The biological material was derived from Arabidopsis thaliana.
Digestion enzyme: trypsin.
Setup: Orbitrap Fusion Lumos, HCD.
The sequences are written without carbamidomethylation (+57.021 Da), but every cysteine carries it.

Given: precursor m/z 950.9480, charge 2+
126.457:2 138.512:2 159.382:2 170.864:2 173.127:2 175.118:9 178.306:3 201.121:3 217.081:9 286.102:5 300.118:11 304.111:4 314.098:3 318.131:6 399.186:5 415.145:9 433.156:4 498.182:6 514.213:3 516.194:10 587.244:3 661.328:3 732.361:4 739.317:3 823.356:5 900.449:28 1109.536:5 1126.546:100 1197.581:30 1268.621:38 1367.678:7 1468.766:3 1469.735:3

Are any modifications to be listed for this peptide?
No, nothing to report.

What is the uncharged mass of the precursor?
Subtract 1.00728 from the m/z and multiply the result by 2: 1899.881 Da.

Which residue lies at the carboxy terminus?
Arginine (R).

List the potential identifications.
TDSETVAAPEPAAQATGER
Confidence: secure

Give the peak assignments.
internal TV-CO (173.127); y1 (175.118); internal TV (201.121); b2 (217.081); b3-H2O (286.102); internal SET-H2O (300.118); b3 (304.111); internal SET (318.131); b4-H2O (415.145); b4 (433.156); b5-H2O (516.194); y6 (661.328); y7 (732.361); y9 (900.449); y11 (1126.546); y12 (1197.581); y13 (1268.621); y14 (1367.678)